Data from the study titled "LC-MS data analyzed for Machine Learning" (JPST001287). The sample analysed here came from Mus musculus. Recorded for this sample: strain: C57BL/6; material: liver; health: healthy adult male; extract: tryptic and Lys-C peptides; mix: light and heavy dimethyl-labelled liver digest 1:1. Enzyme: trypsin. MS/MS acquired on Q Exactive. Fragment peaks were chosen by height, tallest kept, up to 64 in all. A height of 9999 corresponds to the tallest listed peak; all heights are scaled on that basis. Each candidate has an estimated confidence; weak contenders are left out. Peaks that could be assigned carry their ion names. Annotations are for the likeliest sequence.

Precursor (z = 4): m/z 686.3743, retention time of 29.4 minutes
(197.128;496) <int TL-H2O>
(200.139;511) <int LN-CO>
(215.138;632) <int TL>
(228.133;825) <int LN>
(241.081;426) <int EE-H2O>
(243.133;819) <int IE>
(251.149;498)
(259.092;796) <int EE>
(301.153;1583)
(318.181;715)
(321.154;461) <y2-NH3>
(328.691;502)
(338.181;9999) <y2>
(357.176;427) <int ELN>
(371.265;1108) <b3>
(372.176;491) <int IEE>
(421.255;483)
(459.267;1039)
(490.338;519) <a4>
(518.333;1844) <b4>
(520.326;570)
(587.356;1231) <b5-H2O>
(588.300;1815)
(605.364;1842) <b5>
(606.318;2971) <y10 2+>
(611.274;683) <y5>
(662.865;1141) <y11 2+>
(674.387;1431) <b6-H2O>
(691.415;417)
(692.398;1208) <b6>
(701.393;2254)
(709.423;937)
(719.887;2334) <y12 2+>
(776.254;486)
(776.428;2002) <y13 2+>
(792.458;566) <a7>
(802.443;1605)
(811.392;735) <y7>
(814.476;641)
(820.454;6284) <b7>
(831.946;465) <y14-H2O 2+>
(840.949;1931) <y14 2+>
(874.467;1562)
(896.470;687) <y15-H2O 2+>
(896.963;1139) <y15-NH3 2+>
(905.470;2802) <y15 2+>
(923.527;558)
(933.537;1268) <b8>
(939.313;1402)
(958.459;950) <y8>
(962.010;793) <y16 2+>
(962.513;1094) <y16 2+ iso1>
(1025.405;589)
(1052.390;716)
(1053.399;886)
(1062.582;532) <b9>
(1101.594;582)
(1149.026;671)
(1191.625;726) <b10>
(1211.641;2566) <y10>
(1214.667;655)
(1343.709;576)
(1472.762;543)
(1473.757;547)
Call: K(+28.03)TLFSSQIEELNLPK(+28.03)FSIASDYR
Match confidence: good
Modifications: dimethylation on K1 and dimethylation on K15; Elemental formula: C126H200N30O38; Monoisotopic mass: 2741.4640 Da; Precursor error: +1.5 ppm; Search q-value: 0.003; Source protein: Serine (or cysteine) peptidase inhibitor, clade A, member 3K (Serpina3k, A0A0R4J0I1); Location: 300-322